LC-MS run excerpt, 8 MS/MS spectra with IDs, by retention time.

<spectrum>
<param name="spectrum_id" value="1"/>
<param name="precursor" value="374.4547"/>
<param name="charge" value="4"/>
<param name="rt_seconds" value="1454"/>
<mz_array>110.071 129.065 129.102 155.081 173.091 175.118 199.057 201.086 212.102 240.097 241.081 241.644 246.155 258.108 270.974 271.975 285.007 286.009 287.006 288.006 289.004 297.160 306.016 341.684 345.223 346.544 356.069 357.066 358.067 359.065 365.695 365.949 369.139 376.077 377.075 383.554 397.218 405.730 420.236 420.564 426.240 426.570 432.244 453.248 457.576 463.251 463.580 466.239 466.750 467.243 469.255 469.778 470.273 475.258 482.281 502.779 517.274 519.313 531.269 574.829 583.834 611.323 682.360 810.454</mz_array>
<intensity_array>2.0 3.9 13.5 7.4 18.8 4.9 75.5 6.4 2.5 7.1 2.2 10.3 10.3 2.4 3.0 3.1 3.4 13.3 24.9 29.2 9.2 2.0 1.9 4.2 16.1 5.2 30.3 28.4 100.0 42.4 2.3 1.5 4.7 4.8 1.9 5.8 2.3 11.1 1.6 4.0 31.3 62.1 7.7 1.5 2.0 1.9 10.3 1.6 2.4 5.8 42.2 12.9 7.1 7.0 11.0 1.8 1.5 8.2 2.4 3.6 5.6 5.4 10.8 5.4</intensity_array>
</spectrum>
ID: AEQEVKKAEHVAR, probability 99%
Chemical formula: C63H107N21O21 | Error: -3.6 ppm | Explained intensity: 22% | Precursor neutral mass: 1493.790 Da
Annotated peaks: 175.118 = y1 +R; 246.155 = y2 +A; 345.223 = y3 +V; 482.281 = y4 +H; 241.644 = y4 2+; 611.323 = y5 +E; 682.360 = y6 +A; 341.684 = y6 2+; 810.454 = y7 +K; 405.730 = y7 2+; 469.778 = y8 2+ +K; 519.313 = y9 2+ +V; 346.544 = y9 3+; 583.834 = y10 2+ +E; 432.244 = y11 3+ +Q; 475.258 = y12 3+ +E; 201.086 = b2 +AE; 297.160 = y5-H2O 2+; 397.218 = y7-NH3 2+; 574.829 = y10-H2O 2+; 173.091 = a2; 466.239 = internal KAEH; 110.071 = imm H

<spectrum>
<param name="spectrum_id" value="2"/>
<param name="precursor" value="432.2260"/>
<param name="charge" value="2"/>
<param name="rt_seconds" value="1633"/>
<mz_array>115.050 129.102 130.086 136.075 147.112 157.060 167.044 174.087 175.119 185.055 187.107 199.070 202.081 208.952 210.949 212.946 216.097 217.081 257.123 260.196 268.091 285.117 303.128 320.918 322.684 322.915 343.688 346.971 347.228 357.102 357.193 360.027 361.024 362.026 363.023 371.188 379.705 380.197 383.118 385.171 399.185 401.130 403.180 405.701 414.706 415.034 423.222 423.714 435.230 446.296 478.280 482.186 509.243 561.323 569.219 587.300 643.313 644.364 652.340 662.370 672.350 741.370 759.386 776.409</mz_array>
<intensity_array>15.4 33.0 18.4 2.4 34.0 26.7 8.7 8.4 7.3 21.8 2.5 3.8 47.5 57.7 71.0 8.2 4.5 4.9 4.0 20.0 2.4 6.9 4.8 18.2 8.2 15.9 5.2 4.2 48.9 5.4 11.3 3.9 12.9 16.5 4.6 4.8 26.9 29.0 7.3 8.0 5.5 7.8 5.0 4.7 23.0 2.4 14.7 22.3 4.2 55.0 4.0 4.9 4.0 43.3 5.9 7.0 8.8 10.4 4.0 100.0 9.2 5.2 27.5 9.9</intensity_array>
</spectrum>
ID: SNTDVSLK, probability 99%
Chemical formula: C35H62N10O15 | Error: -2.5 ppm | Explained intensity: 60% | Precursor neutral mass: 862.437 Da
Annotated peaks: 147.112 = y1 +K; 260.196 = y2 +L; 347.228 = y3 +S; 446.296 = y4 +V; 561.323 = y5 +D; 662.370 = y6 +T; 776.409 = y7 +N; 202.081 = b2 +SN; 303.128 = b3 +T; 129.102 = y1-H2O; 130.086 = y1-NH3; 644.364 = y6-H2O; 322.684 = y6-H2O 2+; 759.386 = y7-NH3; 379.705 = y7-H2O 2+; 380.197 = y7-NH3 2+; 185.055 = b2-NH3; 285.117 = b3-H2O; 401.130 = b4-NH3; 174.087 = a2; 423.222 = precursor-H2O 2+; 423.714 = precursor-NH3 2+; 187.107 = internal VS; 199.070 = internal TD-H2O; 216.097 = internal NT; 217.081 = internal TD; 403.180 = internal TDVS

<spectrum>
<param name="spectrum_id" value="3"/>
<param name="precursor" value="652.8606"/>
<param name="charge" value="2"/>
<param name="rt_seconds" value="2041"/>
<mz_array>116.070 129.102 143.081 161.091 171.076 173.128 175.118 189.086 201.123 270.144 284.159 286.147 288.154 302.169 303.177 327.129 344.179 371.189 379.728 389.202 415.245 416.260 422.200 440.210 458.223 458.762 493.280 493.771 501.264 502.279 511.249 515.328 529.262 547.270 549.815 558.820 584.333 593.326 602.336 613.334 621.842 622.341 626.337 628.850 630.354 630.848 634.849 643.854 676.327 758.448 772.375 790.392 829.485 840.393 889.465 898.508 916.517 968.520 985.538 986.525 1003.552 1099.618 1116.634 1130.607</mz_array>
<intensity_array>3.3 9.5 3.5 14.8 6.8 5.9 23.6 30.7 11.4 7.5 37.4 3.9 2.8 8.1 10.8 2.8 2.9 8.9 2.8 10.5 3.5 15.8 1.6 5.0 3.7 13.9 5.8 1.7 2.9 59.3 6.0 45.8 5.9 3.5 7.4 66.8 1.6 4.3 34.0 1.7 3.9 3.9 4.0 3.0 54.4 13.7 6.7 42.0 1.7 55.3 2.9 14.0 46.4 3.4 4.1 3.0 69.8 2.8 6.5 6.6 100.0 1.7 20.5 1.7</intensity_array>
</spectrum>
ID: TSLSSAKDVLQR, probability 99%
Chemical formula: C54H97N17O20 | Error: -2.2 ppm | Explained intensity: 90% | Precursor neutral mass: 1303.707 Da
Annotated peaks: 175.118 = y1 +R; 303.177 = y2 +Q; 416.260 = y3 +L; 515.328 = y4 +V; 630.354 = y5 +D; 758.448 = y6 +K; 379.728 = y6 2+; 829.485 = y7 +A; 415.245 = y7 2+; 916.517 = y8 +S; 458.762 = y8 2+; 1003.552 = y9 +S; 502.279 = y9 2+; 1116.634 = y10 +L; 558.820 = y10 2+; 602.336 = y11 2+ +S; 189.086 = b2 +TS; 302.169 = b3 +L; 389.202 = b4 +S; 547.270 = b6 +SA; 790.392 = b8 +KD; 889.465 = b9 +V; 1130.607 = b11 +LQ; 286.147 = y2-NH3; 898.508 = y8-H2O; 986.525 = y9-NH3; 549.815 = y10-H2O 2+; 593.326 = y11-H2O 2+; 171.076 = b2-H2O; 284.159 = b3-H2O; 371.189 = b4-H2O; 458.223 = b5-H2O; 529.262 = b6-H2O; 772.375 = b8-H2O; 161.091 = a2; 643.854 = precursor-H2O 2+; 173.128 = internal SL-CO; 201.123 = internal SL; 270.144 = internal SLS-H2O; 288.154 = internal SLS

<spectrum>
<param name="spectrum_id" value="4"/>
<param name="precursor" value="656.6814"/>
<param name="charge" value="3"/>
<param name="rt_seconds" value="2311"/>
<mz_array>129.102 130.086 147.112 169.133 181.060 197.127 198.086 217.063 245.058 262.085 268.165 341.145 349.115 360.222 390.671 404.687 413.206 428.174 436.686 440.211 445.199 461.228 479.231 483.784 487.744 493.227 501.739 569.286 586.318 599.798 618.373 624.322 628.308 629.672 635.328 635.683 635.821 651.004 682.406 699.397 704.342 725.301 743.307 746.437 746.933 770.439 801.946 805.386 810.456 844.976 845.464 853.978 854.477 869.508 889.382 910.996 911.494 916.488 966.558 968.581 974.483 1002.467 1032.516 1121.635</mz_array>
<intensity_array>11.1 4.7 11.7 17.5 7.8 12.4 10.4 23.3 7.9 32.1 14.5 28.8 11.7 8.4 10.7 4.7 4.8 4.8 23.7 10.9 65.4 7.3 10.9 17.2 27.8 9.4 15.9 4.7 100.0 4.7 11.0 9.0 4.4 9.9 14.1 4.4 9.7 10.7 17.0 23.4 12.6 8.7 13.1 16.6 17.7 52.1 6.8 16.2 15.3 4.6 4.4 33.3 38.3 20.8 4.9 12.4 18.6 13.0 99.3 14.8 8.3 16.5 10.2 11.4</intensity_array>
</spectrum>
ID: M(ox)NSQQQRIPVALPENVK, probability 99%
Chemical formula: C83H142N26O27S | Error: -1.8 ppm | Explained intensity: 78% | Precursor neutral mass: 1967.022 Da
Annotated peaks: 147.112 = y1 +K; 360.222 = y3 +NV; 586.318 = y5 +PE; 699.397 = y6 +L; 770.439 = y7 +A; 869.508 = y8 +V; 966.558 = y9 +P; 483.784 = y9 2+; 618.373 = y11 2+ +RI; 682.406 = y12 2+ +Q; 746.437 = y13 2+ +Q; 810.456 = y14 2+ +Q; 853.978 = y15 2+ +S; 910.996 = y16 2+ +N; 262.085 = b2 +M(ox)N; 349.115 = b3 +S; 889.382 = b7; 445.199 = b7 2+; 1002.467 = b8 +I; 501.739 = b8 2+; 599.798 = b10 2+ +PV; 635.328 = b11 2+ +A; 129.102 = y1-H2O; 130.086 = y1-NH3; 569.286 = y5-NH3; 801.946 = y14-NH3 2+; 844.976 = y15-H2O 2+; 845.464 = y15-NH3 2+; 198.086 = b2-CH4SO; 245.058 = b2-NH3; 436.686 = b7-NH3 2+; 493.227 = b8-NH3 2+; 974.483 = a8; 651.004 = precursor-NH3 3+; 169.133 = internal PV-CO; 197.127 = internal PV; 268.165 = internal PVA; 341.145 = internal PEN; 440.211 = internal PENV; 746.933 = y13 2+ iso1; 854.477 = y15 2+ iso1; 911.494 = y16 2+ iso1

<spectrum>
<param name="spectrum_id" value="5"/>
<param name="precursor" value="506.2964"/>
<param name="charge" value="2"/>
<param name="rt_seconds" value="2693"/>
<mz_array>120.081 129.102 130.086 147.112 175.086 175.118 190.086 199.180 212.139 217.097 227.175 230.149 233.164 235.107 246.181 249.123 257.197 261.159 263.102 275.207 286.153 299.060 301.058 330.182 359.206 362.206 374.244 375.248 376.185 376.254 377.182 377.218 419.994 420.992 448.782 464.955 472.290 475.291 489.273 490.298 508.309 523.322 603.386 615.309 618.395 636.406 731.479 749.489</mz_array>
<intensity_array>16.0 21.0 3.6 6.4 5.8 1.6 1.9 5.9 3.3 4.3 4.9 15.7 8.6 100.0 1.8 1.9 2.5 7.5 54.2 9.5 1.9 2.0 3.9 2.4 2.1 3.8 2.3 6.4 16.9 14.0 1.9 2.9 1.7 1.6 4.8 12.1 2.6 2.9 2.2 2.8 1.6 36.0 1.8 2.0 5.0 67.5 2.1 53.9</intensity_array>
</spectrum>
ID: DFILFTKK, probability 99%
Chemical formula: C50H78N10O12 | Error: -1.8 ppm | Explained intensity: 91% | Precursor neutral mass: 1010.578 Da
Annotated peaks: 147.112 = y1 +K; 275.207 = y2 +K; 376.254 = y3 +T; 523.322 = y4 +F; 636.406 = y5 +L; 749.489 = y6 +I; 375.248 = y6 2+; 448.782 = y7 2+ +F; 263.102 = b2 +DF; 376.185 = b3 +I; 489.273 = b4 +L; 129.102 = y1-H2O; 130.086 = y1-NH3; 257.197 = y2-H2O; 618.395 = y5-H2O; 731.479 = y6-H2O; 235.107 = a2; 199.180 = internal IL-CO; 212.139 = internal TK-H2O; 227.175 = internal IL; 230.149 = internal TK; 233.164 = internal FI-CO; 249.123 = internal FT; 261.159 = internal FI; 359.206 = internal FTK-H2O; 362.206 = internal LFT; 374.244 = internal FIL; 377.218 = internal FTK; 475.291 = internal ILFT; 490.298 = internal LFTK; 120.081 = imm F

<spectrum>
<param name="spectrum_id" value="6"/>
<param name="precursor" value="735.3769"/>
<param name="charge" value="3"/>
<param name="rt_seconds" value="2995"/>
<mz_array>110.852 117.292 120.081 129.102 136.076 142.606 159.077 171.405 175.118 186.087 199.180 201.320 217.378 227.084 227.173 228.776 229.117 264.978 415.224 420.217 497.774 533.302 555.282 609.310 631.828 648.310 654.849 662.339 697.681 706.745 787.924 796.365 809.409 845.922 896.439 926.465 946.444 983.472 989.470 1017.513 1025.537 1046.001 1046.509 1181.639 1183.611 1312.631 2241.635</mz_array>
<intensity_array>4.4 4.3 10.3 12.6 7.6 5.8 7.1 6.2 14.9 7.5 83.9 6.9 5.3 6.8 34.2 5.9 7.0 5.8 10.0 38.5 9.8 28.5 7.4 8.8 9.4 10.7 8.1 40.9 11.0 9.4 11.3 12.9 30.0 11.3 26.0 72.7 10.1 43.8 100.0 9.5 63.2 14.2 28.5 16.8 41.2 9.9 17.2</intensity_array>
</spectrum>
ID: LLGDDLKHESLSSFELSASR, probability 99%
Chemical formula: C95H154N26O34 | Error: -1.5 ppm | Explained intensity: 57% | Precursor neutral mass: 2203.109 Da
Annotated peaks: 175.118 = y1 +R; 420.217 = y4 +SAS; 533.302 = y5 +L; 662.339 = y6 +E; 809.409 = y7 +F; 896.439 = y8 +S; 983.472 = y9 +S; 1312.631 = y12 +ESL; 989.470 = y18 2+; 1046.001 = y19 2+ +L; 697.681 = y19 3+; 227.173 = b2 +LL; 648.310 = y12-NH3 2+; 199.180 = a2; 159.077 = internal SA; 229.117 = internal DL; 120.081 = imm F; 1046.509 = y19 2+ iso1

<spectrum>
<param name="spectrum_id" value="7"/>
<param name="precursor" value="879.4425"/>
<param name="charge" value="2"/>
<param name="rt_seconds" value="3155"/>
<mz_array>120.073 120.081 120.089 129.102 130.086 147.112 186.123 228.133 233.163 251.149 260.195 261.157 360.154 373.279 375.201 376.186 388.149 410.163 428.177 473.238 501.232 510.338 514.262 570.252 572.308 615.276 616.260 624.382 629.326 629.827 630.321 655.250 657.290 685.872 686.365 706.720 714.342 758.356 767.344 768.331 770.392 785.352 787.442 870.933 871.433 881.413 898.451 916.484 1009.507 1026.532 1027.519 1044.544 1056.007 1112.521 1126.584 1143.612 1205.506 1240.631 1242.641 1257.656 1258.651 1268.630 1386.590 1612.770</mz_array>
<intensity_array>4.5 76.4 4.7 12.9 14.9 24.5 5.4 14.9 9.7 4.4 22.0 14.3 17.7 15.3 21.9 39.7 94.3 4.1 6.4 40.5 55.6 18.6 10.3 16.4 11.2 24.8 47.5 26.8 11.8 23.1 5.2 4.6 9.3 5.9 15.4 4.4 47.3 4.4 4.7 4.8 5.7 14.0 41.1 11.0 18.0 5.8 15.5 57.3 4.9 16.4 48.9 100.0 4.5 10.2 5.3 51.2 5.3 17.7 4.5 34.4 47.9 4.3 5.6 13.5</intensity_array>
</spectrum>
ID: (pyro)-QEFLNVQEYNHLLK, probability 99%
Chemical formula: C81H120N20O24 | Error: -4.5 ppm | Explained intensity: 78% | Precursor neutral mass: 1756.870 Da
Annotated peaks: 147.112 = y1 +K; 260.195 = y2 +L; 373.279 = y3 +L; 510.338 = y4 +H; 624.382 = y5 +N; 787.442 = y6 +Y; 916.484 = y7 +E; 1044.544 = y8 +Q; 1143.612 = y9 +V; 572.308 = y9 2+; 1257.656 = y10 +N; 629.326 = y10 2+; 685.872 = y11 2+ +L; 388.149 = b3 +(pyro)-QEF; 501.232 = b4 +L; 615.276 = b5 +N; 714.342 = b6 +V; 129.102 = y1-H2O; 130.086 = y1-NH3; 1026.532 = y8-H2O; 1027.519 = y8-NH3; 514.262 = y8-NH3 2+; 1126.584 = y9-NH3; 1240.631 = y10-NH3; 360.154 = a3; 473.238 = a4; 870.933 = precursor-NH3 2+; 228.133 = internal LN; 233.163 = internal FL-CO; 251.149 = internal HL; 261.157 = internal FL; 375.201 = internal FLN; 120.081 = imm F; 871.433 = precursor-NH3 2+ iso1; 1258.651 = y10 iso1

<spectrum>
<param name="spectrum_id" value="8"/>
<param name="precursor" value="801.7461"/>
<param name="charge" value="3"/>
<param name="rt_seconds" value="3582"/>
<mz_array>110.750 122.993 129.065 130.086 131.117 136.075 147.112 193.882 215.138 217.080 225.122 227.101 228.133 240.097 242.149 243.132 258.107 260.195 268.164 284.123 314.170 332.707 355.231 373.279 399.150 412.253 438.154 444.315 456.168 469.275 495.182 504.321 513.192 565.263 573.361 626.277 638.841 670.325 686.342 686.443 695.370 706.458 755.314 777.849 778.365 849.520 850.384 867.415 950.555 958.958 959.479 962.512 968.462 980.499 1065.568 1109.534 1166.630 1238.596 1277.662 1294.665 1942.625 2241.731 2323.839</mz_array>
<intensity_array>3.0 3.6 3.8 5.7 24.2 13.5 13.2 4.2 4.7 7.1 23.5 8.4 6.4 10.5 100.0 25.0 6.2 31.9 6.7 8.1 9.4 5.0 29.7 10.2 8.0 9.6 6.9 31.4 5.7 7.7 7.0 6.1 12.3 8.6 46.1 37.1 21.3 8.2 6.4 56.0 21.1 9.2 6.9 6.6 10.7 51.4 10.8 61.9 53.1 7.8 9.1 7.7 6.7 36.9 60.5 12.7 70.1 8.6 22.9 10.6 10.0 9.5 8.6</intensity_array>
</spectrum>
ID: LQLGGPEGDLEQTDTYLEALLK, probability 99%
Chemical formula: C106H171N25O38 | Error: -2.2 ppm | Explained intensity: 75% | Precursor neutral mass: 2402.216 Da
Annotated peaks: 147.112 = y1 +K; 260.195 = y2 +L; 373.279 = y3 +L; 444.315 = y4 +A; 573.361 = y5 +E; 686.443 = y6 +L; 950.555 = y8 +TY; 1065.568 = y9 +D; 1166.630 = y10 +T; 1294.665 = y11 +Q; 242.149 = b2 +LQ; 355.231 = b3 +L; 412.253 = b4 +G; 469.275 = b5 +G; 695.370 = b7 +PE; 867.415 = b9 +GD; 980.499 = b10 +L; 1109.534 = b11 +E; 130.086 = y1-NH3; 1277.662 = y11-NH3; 638.841 = y11-H2O 2+; 958.958 = y17-H2O 2+; 959.479 = y17-NH3 2+; 225.122 = b2-NH3; 850.384 = b9-NH3; 215.138 = internal LE-CO; 217.080 = internal TD; 227.101 = internal PE; 228.133 = internal LGG; 240.097 = internal EQ-H2O; 243.132 = internal LE; 258.107 = internal EQ; 284.123 = internal GPE; 314.170 = internal LEA; 399.150 = internal PEGD; 136.075 = imm Y

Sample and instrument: The biological material was derived from Homo sapiens. The protein sample was treated with trypsin for digestion. Fragmentation: HCD.